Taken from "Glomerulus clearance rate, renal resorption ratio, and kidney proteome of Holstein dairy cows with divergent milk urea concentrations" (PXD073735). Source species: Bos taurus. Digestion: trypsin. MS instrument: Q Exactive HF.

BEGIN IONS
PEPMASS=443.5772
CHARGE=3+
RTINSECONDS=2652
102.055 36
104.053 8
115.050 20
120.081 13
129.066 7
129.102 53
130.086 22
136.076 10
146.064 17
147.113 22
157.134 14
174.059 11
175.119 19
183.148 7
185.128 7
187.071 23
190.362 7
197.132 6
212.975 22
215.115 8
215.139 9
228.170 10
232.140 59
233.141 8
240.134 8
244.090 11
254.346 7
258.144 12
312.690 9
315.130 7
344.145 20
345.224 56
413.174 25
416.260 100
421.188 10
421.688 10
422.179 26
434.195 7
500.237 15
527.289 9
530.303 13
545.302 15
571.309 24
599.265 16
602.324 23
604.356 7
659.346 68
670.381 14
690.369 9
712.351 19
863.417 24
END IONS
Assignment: VKVDEVGGEALGR (prob. 0.98)
Theoretical neutral mass: 1327.7096 Da; Cleavages seen: 9 of 12; Observed mass: 1327.710 Da
Identified fragments: y4 (416.260), y7 (659.346), y2 (232.140), y3 (345.224), imm. E (102.055), b5 (571.309), int GE (187.071), y6 (602.324), int GG (115.050), int VDE (344.145), y1 (175.119), y5 (545.302), int AL-CO (157.134), b6 (670.381), int GGE (244.090), b2 (228.170), y5-H2O (527.289), y2-NH3 (215.115), int AL (185.128), int GGEA (315.130)